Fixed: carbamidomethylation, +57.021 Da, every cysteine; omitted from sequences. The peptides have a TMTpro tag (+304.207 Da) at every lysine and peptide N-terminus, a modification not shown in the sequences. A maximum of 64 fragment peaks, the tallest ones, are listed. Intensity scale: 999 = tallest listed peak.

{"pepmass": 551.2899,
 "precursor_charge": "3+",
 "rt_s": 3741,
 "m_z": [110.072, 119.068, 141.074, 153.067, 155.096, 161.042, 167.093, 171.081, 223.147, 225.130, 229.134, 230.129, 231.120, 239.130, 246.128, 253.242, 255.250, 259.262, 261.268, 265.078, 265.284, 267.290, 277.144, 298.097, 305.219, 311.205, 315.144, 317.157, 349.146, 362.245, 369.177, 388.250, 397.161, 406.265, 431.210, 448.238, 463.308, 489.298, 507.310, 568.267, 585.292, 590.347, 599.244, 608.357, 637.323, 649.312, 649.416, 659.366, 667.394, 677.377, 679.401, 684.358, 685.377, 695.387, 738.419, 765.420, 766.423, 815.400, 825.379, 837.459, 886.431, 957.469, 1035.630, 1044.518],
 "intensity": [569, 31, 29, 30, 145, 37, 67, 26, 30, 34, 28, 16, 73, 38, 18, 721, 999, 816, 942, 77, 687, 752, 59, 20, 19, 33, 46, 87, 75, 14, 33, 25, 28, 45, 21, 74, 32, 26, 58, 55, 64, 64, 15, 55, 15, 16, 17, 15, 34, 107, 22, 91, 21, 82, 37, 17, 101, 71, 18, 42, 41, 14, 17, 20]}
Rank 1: TTTSAAMVHCLR
Reliability: near certain, 99%
PTMs: only the fixed ones
Elemental formula: C62[13C]7H119N19[15N]2O21S2
Calculated monoisotopic mass: 1650.8506 Da
Error: -1.7 ppm
Explained intensity: 21%
Bond coverage: 9 of 11
Neutral mass: 1650.848 Da
Peak annotations:
* 110.072 = immonium H
* 406.265 = b1+
* 431.210 = y3-NH3+
* 448.238 = y3+
* 489.298 = b2-H2O+
* 507.310 = b2+
* 568.267 = y4-NH3+
* 585.292 = y4+
* 590.347 = b3-H2O+
* 608.357 = b3+
* 667.394 = a4+
* 677.377 = b4-H2O+
* 684.358 = y5+
* 695.387 = b4+
* 766.423 = b5+
* 815.400 = y6+
* 837.459 = b6+
* 886.431 = y7+
* 957.469 = y8+
* 1044.518 = y9+

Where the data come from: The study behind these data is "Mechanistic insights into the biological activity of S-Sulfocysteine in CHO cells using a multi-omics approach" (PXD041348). The biological material was derived from Cricetulus griseus. Digest: trypsin. Instrument of acquisition: timsTOF Pro.